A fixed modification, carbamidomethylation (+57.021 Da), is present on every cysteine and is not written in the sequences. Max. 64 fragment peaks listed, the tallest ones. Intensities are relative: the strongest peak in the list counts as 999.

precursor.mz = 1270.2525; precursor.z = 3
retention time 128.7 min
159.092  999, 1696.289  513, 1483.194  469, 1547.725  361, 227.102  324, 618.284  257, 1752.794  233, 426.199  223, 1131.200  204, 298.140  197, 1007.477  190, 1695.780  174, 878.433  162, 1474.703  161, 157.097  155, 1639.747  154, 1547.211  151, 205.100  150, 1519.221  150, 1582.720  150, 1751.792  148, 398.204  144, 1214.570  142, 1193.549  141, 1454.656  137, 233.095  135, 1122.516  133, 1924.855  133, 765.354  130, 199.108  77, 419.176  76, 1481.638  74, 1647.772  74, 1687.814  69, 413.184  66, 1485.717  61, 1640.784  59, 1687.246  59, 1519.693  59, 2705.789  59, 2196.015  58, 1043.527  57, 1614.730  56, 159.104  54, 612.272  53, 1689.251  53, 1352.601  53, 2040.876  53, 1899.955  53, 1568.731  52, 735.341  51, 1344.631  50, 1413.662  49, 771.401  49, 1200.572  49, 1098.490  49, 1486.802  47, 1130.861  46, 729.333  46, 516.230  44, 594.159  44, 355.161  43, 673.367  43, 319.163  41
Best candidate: TMWPEAGAPGAFIAVDRN(+0.98)GDGQITTEDELFGNQGDK
Est. probability: 85%
PTMs: deamidation on N18; Intensity explained: 69%; Bonds covered: 15 of 35; Protein match: EF-hand domain-containing protein (B9G79_05675, A0A1Z3N6J7); Protein positions: 246-281; Taxon: Bdellovibrio bacteriovorus; Order not fixed by the main ion series: T1-M2, G7-A8, P9-D16, R17-D20, G21-T24, T25-E26, G31-Q33, G34-K36
Fragment assignments:
W immonium	159.092
y33^2 13C	1696.289
y28^2	1483.194
y30^2 13C	1547.725
int PE	227.102
y6	618.284
y16 13C	1752.794
int PEAGA	426.199
int PEA	298.140
y9	1007.477
y33^2	1695.780
y8	878.433
y28-17^2	1474.703
y30^2	1547.211
a2	205.100
y31^2	1582.720
y16	1751.792
b2	233.095
y10	1122.516
y7	765.354
int PE-28	199.108
b3	419.176
int WPE	413.184
y33-17^2	1687.246
b16	1614.730
y12	1352.601
b20-17	2040.876
y33^3	1130.861
b4	516.230
int PEAG	355.161
y3	319.163

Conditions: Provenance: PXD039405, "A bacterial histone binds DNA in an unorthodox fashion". Recorded for this sample: organism: Bdellovibrio bacteriovorus; material: cells; extract: whole cell extract; method: Q Exactive, HCD, 120 min gradient. Proteins were cut into peptides with trypsin. Tandem mass spectra were obtained by HCD.